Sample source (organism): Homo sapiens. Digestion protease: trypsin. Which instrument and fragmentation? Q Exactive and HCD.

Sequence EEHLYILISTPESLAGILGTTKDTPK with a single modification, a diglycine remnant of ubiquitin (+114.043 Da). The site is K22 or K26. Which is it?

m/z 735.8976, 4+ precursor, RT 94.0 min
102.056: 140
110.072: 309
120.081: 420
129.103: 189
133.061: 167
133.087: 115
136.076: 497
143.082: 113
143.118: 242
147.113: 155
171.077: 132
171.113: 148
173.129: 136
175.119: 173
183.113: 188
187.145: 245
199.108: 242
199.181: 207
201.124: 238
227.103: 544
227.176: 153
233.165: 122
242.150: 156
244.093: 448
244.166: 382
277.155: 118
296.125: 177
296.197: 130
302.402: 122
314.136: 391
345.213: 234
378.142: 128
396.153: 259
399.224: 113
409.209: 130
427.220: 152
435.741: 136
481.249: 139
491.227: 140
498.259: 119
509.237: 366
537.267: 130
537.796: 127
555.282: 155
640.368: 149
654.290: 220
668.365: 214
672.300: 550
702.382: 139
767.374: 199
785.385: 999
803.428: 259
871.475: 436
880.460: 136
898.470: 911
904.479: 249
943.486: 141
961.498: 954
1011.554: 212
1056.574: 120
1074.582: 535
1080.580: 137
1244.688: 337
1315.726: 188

Fits K22, not K26: y1 at 147.113, y2 at 244.166 and y3 at 345.213. K22 is the modified position, so the peptide reads EEHLYILISTPESLAGILGTTK(gg)DTPK.

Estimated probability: 99%
Peak identities: 147.113 (y1 +K) | 244.166 (y2 +P) | 345.213 (y3 +T) | 702.382 (y5 +K(gg)D) | 803.428 (y6 +T) | 904.479 (y7 +T) | 961.498 (y8 +G) | 481.249 (y8^2) | 1074.582 (y9 +L) | 537.796 (y9^2) | 1244.688 (y11 +GI) | 1315.726 (y12 +A) | 871.475 (y16^2) | 396.153 (b3 +EEH) | 509.237 (b4 +L) | 672.300 (b5 +Y) | 785.385 (b6 +I) | 898.470 (b7 +L) | 1011.554 (b8 +I) | 129.103 (y1-H2O) | 943.486 (y8-H2O) | 1056.574 (y9-H2O) | 378.142 (b3-H2O) | 491.227 (b4-H2O) | 654.290 (b5-H2O) | 767.374 (b6-H2O) | 880.460 (b7-H2O) | 1080.580 (b9-H2O) | 102.056 (a1) | 143.118 (int. GI-CO) | 171.113 (int. GI) | 173.129 (int. IS-CO) | 183.113 (int. IS-H2O) | 199.108 (int. TP) | 199.181 (int. IL-CO) | 201.124 (int. IS) | 227.103 (int. PE) | 227.176 (int. IL) | 242.150 (int. LAG) | 277.155 (int. LY) | 296.125 (int. PES-H2O) | 314.136 (int. PES) | 399.224 (int. ISTP) | 427.220 (int. PESL) | 498.259 (int. PESLA) | 555.282 (int. PESLAG) | 110.072 (imm. H) | 136.076 (imm. Y)